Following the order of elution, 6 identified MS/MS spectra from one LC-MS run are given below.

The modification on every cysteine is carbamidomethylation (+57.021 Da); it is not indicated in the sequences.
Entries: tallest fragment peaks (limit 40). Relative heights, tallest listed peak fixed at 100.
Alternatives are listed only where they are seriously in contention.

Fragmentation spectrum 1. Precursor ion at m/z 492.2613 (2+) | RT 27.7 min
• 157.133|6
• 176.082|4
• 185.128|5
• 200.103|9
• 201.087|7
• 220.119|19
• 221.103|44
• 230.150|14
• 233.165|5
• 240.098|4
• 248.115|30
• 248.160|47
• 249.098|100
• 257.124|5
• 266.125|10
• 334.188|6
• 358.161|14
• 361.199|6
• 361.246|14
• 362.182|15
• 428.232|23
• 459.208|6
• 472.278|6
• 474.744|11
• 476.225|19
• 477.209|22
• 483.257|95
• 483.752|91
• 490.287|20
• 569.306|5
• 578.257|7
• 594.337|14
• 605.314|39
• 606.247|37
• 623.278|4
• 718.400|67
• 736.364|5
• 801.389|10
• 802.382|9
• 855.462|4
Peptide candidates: {"QHIDELTK": "99%"}
Peak assignments: 230.150 -> y2-H2O, 248.115 -> b2-H2O, 248.160 -> y2, 249.098 -> b2-NH3, 266.125 -> b2, 358.161 -> IDE internal, 361.199 -> b3-H2O, 361.246 -> y3, 362.182 -> b3-NH3, 428.232 -> y7^2+, 459.208 -> DELT internal, 472.278 -> y4-H2O, 476.225 -> b4-H2O, 477.209 -> b4-NH3, 483.257 -> p-H2O^2+, 483.752 -> p-NH3^2+, 490.287 -> y4, 605.314 -> y5, 606.247 -> b5-NH3, 623.278 -> b5, 718.400 -> y6, 736.364 -> b6, 855.462 -> y7

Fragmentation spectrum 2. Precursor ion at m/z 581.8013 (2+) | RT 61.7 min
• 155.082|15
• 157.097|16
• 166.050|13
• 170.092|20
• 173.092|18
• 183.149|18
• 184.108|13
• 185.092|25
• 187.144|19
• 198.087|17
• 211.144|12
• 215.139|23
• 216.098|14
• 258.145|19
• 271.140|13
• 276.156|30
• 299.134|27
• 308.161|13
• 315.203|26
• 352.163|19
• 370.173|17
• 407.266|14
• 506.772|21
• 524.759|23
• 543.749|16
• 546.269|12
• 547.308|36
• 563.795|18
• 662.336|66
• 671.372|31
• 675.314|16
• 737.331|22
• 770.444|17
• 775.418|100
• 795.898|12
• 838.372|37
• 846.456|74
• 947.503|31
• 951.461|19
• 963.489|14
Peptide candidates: {"GGTTALDSAIEK": "99%"}
Peak assignments: 155.082 -> TA-H2O internal, 173.092 -> TA internal, 198.087 -> b3-H2O, 216.098 -> b3, 258.145 -> y2-H2O, 276.156 -> y2, 299.134 -> b4-H2O, 370.173 -> b5-H2O, 547.308 -> y5, 662.336 -> y6, 775.418 -> y7, 846.456 -> y8, 947.503 -> y9

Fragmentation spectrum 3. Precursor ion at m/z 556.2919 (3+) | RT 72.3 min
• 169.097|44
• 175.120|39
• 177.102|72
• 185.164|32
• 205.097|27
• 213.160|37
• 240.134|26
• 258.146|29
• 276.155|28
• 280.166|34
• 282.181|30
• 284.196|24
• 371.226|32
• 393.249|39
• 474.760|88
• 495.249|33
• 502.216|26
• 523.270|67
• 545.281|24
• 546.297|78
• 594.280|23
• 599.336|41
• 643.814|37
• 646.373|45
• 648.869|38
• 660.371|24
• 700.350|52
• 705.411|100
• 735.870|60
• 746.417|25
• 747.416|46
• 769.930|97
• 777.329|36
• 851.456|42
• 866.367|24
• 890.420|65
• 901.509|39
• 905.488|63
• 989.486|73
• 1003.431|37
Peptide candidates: {"VPALVAIHQDASGTCK": "90%"}
Peak assignments: 502.216 -> y9^2+, 523.270 -> y15^3+, 594.280 -> y11^2+, 643.814 -> y12^2+, 700.350 -> y13^2+, 735.870 -> y14^2+, 866.367 -> y8, 1003.431 -> y9

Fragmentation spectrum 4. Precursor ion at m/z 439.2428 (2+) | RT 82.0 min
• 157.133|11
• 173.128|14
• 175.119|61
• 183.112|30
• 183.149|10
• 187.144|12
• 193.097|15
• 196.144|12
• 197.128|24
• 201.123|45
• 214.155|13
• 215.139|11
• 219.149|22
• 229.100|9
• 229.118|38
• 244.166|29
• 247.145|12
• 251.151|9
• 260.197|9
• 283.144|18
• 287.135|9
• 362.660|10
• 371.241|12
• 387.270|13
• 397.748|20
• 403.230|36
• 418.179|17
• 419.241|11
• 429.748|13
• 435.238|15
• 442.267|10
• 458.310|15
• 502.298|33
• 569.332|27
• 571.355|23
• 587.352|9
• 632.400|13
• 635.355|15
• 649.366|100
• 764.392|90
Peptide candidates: {"IDFVVER": "99%"}
Peak assignments: 175.119 -> y1, 201.123 -> a2, 219.149 -> FV-CO internal, 229.118 -> b2, 247.145 -> FV internal, 287.135 -> y2-NH3, 403.230 -> y3, 502.298 -> y4, 649.366 -> y5, 764.392 -> y6

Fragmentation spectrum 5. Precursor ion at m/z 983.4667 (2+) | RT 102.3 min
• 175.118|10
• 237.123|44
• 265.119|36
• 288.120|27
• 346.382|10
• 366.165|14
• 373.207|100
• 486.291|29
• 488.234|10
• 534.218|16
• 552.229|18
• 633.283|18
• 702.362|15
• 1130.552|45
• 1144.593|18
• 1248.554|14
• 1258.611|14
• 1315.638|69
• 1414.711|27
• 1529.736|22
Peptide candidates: {"TYTADVGQGEELSEIPEK": "99%"}
Peak assignments: 237.123 -> a2, 265.119 -> b2, 288.120 -> TAD internal, 366.165 -> b3, 373.207 -> y3, 486.291 -> y4, 534.218 -> b5-H2O, 552.229 -> b5, 633.283 -> b6-H2O, 702.362 -> y6, 1130.552 -> y10, 1258.611 -> y11, 1315.638 -> y12, 1414.711 -> y13, 1529.736 -> y14

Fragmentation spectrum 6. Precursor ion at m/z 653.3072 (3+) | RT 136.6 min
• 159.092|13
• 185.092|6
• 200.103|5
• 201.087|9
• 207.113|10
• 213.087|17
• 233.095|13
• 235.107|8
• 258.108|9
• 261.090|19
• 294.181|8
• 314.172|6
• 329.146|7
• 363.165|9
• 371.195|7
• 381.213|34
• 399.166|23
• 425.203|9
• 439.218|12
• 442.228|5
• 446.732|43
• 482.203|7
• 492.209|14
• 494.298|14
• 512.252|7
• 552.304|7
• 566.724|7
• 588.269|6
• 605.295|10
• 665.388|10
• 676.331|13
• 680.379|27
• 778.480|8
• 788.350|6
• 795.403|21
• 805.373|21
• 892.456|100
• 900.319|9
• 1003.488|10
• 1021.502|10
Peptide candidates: {"YAQELAEMEPDWISFK via the M+1 peak": "99%"}
Peak assignments: 159.092 -> imm. W, 185.092 -> PD-CO internal, 200.103 -> AQ internal, 201.087 -> AE internal, 207.113 -> a2, 213.087 -> PD internal, 233.095 -> EM-CO internal, 235.107 -> b2, 258.108 -> QE internal, 261.090 -> EM internal, 294.181 -> y2, 314.172 -> ELA internal, 329.146 -> AQE internal, 363.165 -> b3, 371.195 -> QEL internal, 381.213 -> y3, 399.166 -> PDW internal, 442.228 -> AQEL internal, 446.732 -> y7^2+, 492.209 -> b4, 494.298 -> y4, 512.252 -> PDWI internal, 588.269 -> b5-NH3, 605.295 -> b5, 676.331 -> b6, 680.379 -> y5, 788.350 -> b7-NH3, 795.403 -> y6, 805.373 -> b7, 892.456 -> y7, 1003.488 -> y8-H2O, 1021.502 -> y8

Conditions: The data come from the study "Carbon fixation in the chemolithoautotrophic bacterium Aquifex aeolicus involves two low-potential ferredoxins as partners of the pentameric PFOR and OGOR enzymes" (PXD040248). The sample under study is from Aquifex aeolicus. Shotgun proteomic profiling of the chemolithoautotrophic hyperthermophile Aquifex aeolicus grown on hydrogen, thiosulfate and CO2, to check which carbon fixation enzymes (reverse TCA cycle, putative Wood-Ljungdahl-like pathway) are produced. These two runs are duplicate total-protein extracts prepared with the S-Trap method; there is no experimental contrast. Conditions of this sample: strain: VF5; material: cells; medium: SME mineral medium with thiosulfate under H2/CO2; time: late exponential phase; extract: total protein extract (5% SDS), S-Trap digestion. Proteolysis was carried out with trypsin. MS2 spectra: HCD, acquired on Q Exactive.